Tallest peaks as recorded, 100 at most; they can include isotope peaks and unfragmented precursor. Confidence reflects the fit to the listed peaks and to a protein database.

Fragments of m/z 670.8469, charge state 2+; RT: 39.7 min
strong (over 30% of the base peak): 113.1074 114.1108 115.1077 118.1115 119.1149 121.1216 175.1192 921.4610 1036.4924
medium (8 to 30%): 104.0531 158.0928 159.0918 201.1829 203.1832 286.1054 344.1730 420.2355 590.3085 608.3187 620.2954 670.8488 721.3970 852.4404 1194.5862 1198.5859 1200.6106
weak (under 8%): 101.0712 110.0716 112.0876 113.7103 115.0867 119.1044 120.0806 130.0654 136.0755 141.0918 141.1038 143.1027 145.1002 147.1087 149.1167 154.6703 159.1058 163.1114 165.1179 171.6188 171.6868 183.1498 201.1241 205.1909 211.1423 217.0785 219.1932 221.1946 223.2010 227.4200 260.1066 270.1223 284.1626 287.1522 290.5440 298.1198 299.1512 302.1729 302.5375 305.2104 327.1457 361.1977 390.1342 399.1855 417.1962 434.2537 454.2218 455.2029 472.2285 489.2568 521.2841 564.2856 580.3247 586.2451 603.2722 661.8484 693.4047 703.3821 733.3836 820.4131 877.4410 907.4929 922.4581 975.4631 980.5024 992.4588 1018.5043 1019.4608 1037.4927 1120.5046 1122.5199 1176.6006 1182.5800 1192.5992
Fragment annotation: 175.1192 is y1; 361.1977 is y2; 489.2568 is y3; 620.2954 is y4; 733.3836 is y5; 820.4131 is y6; 921.4610 is y7; 420.2355 is b1; 521.2841 is b2; 608.3187 is b3; 721.3970 is b4; 852.4404 is b5; 980.5024 is b6; 158.0928 is y1-NH3; 344.1730 is y2-NH3; 472.2285 is y3-NH3; 603.2722 is y4-NH3; 590.3085 is b3-H2O; 703.3821 is b4-H2O; 580.3247 is a3; 693.4047 is a4; 661.8484 is precursor-H2O++; 670.8488 is precursor++; 201.1241 is internal SI; 260.1066 is internal MQ; 284.1626 is internal TSI-H2O; 302.1729 is internal TSI; 101.0712 is Imm-Q; 104.0531 is Imm-M; 112.0876 is Imm-R-NH3; 159.0918 is Imm-W; 305.2104 is whole tag; 113.1074 is reporter; 114.1108 is reporter; 115.1077 is reporter; 118.1115 is reporter; 119.1044 is reporter; 119.1149 is reporter; 121.1216 is reporter; 922.4581 is y7 M+1
First choice: (itraq8)-DTSIMQWR
Certainty: 99%
Other contenders: none
Modified residues: an iTRAQ 8-plex tag on the N-terminus
Chemical formula: C51[13C]7H93N16[15N]O17S
Calculated mass: 1339.6861 Da
Precursor error: -5.1 ppm
Explained intensity: 70%
Bond coverage: 7 of 7

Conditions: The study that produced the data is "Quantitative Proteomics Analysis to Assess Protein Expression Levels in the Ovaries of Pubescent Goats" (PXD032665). The sample analysed here came from Capra hircus. Conditions of this sample: strain: Anhui white goat; material: ovary; itraq mix: prepubertal and pubertal ovaries. Digest: trypsin. Acquired on Q Exactive HF.